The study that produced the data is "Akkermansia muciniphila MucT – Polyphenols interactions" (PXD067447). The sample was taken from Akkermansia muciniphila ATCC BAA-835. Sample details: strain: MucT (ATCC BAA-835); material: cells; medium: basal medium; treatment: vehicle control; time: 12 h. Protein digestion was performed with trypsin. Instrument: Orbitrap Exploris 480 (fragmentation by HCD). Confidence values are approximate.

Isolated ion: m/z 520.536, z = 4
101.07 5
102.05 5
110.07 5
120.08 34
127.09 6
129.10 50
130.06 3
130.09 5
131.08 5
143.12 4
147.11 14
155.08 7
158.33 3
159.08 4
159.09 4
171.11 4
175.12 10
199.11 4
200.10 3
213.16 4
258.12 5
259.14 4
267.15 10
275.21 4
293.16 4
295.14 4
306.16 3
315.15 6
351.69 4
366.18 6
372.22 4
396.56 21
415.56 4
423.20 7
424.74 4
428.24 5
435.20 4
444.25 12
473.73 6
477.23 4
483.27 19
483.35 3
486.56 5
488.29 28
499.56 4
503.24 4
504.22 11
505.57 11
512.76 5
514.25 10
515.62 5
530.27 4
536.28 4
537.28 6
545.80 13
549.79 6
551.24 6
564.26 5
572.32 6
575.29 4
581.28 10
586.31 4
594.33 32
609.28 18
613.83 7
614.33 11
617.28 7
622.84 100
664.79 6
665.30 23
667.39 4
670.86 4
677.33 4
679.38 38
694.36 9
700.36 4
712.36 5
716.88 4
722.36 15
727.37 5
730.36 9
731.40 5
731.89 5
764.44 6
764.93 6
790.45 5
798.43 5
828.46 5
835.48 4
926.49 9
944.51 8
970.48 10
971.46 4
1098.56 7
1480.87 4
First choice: FFAWGLLGPDYRGPLNKK
Match confidence: very high
PTMs: none
Formula: C101H147N25O23
Intensity explained: 56%
Bond coverage: 12 of 17
Source protein: Lipolytic protein G-D-S-L family (Amuc_0455, B2UNI1)
Protein positions: 137-154
Precursor neutral mass: 2078.115 Da
Residues whose order the peaks leave open: Y11-R12, G13-N16
Peak annotations: 120.08 F immonium | 127.09 internal-GP-CO | 129.10 y1-H2O | 130.09 y1-NH3 | 143.12 internal-GL-CO | 147.11 y1 | 155.08 internal-GP | 159.09 W immonium | 171.11 internal-GL | 258.12 internal-AW | 267.15 a2 | 275.21 y2 | 295.14 b2 | 315.15 internal-AWG | 366.18 b3 | 372.22 y3-NH3 | 396.56 y10+++ | 415.56 y11+++ | 488.29 y8++ | 545.80 y9++ | 581.28 a5 | 594.33 y10++ | 609.28 b5 | 613.83 y11-H2O++ | 614.33 y11-NH3++ | 622.84 y11++ | 670.86 y12-NH3++ | 679.38 y12++ | 712.36 b12++ | 722.36 b6 | 764.44 y14++